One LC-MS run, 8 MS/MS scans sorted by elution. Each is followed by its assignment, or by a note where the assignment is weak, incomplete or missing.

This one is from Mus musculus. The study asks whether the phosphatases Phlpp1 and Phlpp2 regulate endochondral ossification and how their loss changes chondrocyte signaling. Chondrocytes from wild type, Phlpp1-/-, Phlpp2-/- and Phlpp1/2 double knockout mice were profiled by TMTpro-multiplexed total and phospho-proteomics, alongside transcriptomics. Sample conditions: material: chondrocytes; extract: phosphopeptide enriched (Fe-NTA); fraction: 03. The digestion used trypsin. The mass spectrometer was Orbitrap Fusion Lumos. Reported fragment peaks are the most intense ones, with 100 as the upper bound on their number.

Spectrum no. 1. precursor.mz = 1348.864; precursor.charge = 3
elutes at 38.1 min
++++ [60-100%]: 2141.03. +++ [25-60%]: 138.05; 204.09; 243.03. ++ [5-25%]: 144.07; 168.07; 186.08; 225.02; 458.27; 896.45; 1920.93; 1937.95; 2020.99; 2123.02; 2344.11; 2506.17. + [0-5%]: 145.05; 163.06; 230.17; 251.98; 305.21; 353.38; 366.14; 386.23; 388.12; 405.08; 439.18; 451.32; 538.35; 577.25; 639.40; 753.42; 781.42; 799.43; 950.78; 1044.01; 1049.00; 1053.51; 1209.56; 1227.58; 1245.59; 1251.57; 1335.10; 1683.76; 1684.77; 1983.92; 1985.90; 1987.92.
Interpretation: unknown

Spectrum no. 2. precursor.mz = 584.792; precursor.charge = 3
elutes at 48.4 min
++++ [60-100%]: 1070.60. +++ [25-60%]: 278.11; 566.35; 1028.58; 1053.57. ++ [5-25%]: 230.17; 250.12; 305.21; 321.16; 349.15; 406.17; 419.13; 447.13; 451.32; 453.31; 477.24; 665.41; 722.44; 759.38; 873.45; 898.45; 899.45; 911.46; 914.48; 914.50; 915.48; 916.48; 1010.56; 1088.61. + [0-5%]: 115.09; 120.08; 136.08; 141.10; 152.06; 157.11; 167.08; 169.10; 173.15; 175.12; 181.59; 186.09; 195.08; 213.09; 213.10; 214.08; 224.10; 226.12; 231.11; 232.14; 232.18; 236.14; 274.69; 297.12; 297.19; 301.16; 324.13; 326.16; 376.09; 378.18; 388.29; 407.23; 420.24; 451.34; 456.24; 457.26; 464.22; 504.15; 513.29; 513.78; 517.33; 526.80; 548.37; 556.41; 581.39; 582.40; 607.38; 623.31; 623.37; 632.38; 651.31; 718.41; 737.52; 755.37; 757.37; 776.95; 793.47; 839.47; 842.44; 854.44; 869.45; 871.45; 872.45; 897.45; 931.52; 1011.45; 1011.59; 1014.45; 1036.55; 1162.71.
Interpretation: none found

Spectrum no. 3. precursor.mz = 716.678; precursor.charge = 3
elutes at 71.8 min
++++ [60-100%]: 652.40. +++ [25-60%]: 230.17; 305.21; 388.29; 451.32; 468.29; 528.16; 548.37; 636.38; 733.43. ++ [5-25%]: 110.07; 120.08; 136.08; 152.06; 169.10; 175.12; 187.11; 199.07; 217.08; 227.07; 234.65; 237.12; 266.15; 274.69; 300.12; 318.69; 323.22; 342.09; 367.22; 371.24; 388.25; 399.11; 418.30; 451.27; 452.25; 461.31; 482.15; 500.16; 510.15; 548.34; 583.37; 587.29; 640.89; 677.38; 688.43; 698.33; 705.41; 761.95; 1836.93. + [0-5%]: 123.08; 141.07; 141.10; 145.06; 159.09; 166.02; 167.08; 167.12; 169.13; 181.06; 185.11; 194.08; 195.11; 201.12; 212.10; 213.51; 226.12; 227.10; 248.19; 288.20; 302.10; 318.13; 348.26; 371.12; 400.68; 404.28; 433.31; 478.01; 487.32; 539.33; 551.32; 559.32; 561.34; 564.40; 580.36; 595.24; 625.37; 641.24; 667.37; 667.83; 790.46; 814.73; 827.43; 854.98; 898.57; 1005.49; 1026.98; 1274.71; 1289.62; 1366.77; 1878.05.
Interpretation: unknown

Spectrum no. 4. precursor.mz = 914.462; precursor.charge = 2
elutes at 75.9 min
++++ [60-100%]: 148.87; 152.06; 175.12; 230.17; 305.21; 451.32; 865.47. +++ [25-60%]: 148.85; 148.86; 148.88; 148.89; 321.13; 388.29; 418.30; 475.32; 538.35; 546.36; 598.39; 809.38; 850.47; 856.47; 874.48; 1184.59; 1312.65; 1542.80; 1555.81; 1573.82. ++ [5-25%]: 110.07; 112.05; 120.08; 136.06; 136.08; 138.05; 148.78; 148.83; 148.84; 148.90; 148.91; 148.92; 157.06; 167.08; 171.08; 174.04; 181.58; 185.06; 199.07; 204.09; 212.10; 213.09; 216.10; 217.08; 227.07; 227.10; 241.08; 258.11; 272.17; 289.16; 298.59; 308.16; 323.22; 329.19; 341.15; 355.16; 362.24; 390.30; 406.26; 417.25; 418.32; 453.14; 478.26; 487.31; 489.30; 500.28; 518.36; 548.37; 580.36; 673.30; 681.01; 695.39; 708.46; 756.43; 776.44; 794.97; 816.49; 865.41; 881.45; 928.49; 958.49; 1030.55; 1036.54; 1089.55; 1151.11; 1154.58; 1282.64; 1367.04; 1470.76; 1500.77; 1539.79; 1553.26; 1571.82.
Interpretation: (tmtpro)-LGAPENSGIST(ph)LER, probability 65%; (tmtpro)-LGAPENSGIS(ph)TLER, probability 10%; something unlisted, probability 25%
Fragment matches (top candidate): precursor-H3PO4(2+) (865.47) | y1 (175.12) | tag ion (305.21) | b1 (418.30) | b3 (546.36) | y13-H3PO4 (1312.65) | b2 (475.32) | y11-H3PO4 (1184.59) | b8 (1030.55) | a1 (390.30) | y3 (417.25) | y9-H3PO4 (958.49) | y4-H3PO4 (500.28) | a3 (518.36) | int PEN (341.15) | int GAPE (355.16)

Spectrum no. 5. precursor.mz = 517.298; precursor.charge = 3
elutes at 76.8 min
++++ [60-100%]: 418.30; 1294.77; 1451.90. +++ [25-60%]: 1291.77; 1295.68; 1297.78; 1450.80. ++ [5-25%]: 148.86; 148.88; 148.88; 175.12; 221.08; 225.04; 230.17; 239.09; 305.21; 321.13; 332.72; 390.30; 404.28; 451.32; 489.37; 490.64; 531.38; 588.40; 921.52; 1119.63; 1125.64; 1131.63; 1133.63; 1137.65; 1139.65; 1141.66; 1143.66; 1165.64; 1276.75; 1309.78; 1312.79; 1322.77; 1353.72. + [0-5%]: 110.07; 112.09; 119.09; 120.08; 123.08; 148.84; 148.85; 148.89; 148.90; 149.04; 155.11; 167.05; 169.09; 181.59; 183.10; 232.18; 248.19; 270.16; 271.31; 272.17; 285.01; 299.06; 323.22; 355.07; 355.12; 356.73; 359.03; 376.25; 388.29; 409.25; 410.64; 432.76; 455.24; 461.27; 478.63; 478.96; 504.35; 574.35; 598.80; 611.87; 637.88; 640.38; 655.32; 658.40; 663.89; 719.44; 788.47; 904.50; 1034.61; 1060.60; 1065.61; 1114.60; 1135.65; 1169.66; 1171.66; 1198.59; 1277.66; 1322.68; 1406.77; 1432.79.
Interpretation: (tmtpro)-LLGMS(ph)GK(tmtpro)R, probability 85%; something unlisted, probability 15%
Bonds covered: 6 of 7
Fragment matches: b1 (418.30) | tag ion (305.21) | a1 (390.30) | y1 (175.12) | y3(2+) (332.72) | b3 (588.40) | b2 (531.38) | y6-H3PO4 (921.52) | y7-H3PO4 (1034.61) | R-NH3 immonium (112.09) | b5-H3PO4 (788.47) | y6-H3PO4(2+) (461.27) | b4 (719.44) | y5-H3PO4(2+) (432.76)

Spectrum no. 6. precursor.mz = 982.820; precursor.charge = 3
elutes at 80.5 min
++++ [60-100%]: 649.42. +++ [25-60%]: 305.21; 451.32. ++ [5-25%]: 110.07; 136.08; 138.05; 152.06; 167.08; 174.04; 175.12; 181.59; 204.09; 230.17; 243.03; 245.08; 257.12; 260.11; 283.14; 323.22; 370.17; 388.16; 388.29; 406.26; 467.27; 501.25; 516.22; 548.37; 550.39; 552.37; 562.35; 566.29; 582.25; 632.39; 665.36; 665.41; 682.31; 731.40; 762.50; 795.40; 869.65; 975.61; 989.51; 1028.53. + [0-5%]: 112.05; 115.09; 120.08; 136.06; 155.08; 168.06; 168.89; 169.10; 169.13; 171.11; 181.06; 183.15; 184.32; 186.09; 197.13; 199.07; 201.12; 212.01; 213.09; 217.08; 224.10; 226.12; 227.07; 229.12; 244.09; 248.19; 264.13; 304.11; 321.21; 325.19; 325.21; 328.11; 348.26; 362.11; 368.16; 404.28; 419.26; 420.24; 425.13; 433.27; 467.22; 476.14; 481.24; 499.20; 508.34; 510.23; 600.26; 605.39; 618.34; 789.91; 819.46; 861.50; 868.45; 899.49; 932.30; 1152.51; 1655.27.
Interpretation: unassigned

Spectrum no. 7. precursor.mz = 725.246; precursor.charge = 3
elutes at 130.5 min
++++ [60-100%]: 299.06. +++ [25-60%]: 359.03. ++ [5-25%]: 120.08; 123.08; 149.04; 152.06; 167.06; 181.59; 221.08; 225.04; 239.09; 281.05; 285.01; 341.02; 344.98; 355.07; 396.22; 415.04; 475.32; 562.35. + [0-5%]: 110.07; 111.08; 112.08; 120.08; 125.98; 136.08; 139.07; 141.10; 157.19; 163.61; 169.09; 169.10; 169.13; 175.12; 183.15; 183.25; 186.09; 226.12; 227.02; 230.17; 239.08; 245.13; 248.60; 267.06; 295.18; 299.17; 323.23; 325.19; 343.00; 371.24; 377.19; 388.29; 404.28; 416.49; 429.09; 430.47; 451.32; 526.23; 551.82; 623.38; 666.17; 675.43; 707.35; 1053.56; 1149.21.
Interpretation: unknown

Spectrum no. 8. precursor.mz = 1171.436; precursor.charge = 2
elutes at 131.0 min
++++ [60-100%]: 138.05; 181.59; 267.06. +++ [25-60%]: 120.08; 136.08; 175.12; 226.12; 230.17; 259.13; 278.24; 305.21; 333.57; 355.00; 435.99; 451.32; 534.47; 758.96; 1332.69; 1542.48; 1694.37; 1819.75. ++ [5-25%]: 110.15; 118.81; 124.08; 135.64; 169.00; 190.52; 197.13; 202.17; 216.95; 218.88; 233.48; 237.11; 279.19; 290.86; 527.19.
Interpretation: no reliable match